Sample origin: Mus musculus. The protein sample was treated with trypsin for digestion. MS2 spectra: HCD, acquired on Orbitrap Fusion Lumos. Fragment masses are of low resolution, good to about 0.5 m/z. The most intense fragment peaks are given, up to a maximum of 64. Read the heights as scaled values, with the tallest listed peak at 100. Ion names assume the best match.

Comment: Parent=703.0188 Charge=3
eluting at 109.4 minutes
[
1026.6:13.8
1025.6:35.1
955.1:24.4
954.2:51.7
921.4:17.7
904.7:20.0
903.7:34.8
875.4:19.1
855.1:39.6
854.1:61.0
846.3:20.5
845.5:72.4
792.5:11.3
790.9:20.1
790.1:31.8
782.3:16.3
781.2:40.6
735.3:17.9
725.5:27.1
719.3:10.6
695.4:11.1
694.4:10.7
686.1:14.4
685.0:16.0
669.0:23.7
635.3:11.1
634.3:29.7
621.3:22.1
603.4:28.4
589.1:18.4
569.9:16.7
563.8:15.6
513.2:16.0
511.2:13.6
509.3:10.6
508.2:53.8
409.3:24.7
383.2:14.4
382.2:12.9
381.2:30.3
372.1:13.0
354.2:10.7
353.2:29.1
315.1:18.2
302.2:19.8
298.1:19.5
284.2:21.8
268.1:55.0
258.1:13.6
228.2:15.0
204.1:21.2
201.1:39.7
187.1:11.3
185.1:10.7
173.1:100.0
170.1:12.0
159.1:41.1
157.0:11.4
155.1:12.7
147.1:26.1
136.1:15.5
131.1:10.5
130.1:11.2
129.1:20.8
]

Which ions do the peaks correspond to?
129.1 y1-18 | 147.1 y1 | 173.1 a2 | 187.1 y2-17 | 201.1 b2 | 204.1 y2 | 284.2 b3-18 | 302.2 b3 | 315.1 y3-18 | 383.2 b4-18 | 569.9 y15^3+ | 603.4 y11^2+ | 669.0 y12^2+ | 719.3 y6 | 725.5 y13^2+ | 790.1 y14^2+ | 854.1 y15^2+ | 875.4 y8 | 903.7 y16^2+ | 954.2 y17^2+

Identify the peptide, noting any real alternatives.
SITVQELMGC[Carbamidomethyl]LGVTREEGK
Chance of being right: 99%
Alternative assignments: nothing close

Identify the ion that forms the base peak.
The annotation at m/z 173.1 is a2, which stands for the first 2 residues (SI), charge 1+, minus CO.

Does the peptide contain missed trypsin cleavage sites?
Count: 1. Location: after R15.

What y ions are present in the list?
y1, y2, y6, y8, y11, y12, y13, y14, y15, y16 and y17.

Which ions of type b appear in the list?
b2 and b3.